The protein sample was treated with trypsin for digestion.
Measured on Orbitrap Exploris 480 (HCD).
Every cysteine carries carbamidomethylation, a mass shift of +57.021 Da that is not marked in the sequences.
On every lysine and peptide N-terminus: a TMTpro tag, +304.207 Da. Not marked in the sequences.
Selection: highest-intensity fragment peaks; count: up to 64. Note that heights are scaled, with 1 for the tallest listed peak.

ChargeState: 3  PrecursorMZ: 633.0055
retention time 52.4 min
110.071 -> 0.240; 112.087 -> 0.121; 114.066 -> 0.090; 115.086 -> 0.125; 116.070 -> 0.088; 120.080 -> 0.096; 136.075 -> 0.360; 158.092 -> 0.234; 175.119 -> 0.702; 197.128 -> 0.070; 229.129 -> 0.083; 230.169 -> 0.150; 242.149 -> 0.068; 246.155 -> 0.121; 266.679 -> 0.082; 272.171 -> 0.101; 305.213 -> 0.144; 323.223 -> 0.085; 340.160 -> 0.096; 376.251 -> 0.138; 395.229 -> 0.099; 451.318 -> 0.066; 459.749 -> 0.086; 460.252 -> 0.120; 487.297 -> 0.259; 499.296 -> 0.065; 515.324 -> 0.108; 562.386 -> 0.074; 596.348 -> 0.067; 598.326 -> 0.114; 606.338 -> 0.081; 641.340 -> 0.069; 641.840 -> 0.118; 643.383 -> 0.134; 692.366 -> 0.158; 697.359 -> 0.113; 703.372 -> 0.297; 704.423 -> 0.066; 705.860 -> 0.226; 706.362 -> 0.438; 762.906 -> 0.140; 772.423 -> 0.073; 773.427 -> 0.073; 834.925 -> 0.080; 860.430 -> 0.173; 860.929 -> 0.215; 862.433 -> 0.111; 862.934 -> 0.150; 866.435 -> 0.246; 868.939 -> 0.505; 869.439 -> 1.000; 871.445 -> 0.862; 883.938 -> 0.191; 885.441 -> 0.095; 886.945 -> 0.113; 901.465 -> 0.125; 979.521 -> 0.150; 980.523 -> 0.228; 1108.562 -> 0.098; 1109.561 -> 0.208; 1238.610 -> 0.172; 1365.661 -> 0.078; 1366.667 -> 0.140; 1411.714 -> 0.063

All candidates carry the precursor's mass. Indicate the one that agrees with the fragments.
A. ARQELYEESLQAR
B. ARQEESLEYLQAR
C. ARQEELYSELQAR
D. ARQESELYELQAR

Answer C: ARQEELYSELQAR. Matched ions (b and y): 10 for A, 11 for B, 14 for C and 10 for D.

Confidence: 99%
Marked peaks:
175.119,y1
246.155,y2
487.297,y4
703.372,y6
866.435,y7
979.521,y8
1108.562,y9
1365.661,y11
376.251,b1
266.679,b2^2
395.229,b4^2
459.749,b5^2
641.340,b8^2
705.860,b9^2
158.092,y1-NH3
229.129,y2-NH3
598.326,y5-H2O
515.324,b2-NH3
643.383,b3-NH3
772.423,b4-NH3
901.465,b5-NH3
112.087,imm. R-NH3
136.075,imm. Y
305.213,intact tag
773.427,b4-NH3 isotope